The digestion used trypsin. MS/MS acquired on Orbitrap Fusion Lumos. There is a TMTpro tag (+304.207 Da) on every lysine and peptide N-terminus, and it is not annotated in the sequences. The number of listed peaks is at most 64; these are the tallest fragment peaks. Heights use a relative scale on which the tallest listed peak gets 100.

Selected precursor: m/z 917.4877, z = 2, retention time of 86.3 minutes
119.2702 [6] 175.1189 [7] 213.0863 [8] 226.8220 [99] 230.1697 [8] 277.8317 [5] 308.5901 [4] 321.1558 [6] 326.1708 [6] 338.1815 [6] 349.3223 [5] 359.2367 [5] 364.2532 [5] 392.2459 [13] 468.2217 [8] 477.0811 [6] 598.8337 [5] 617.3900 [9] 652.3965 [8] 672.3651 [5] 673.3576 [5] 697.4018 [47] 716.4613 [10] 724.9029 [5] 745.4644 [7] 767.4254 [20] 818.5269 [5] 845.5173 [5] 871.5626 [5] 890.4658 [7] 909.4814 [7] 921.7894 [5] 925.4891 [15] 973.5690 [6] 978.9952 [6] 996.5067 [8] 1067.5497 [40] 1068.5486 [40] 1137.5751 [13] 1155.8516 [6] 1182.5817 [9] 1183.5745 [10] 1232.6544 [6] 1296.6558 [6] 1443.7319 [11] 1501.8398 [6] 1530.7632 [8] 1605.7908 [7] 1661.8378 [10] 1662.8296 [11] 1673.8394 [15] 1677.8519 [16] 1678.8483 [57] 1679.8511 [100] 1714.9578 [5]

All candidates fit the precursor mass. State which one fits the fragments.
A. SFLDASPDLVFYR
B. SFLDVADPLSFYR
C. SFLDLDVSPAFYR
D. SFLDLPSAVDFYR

The answer is A.

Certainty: very strong
Interpreted peaks: 697.4018 is y5; 1068.5486 is y9 iso1; 1067.5497 is y9; 767.4254 is b4; 925.4891 is b6; 392.2459 is b1; 1137.5751 is b8; 1182.5817 is y10; 652.3965 is b3; 996.5067 is y8; 468.2217 is y3-NH3; 909.4814 is y7; 175.1189 is y1; 1232.6544 is b9-H2O; 321.1558 is y2-NH3; 338.1815 is y2; 326.1708 is PDL internal; 364.2532 is a1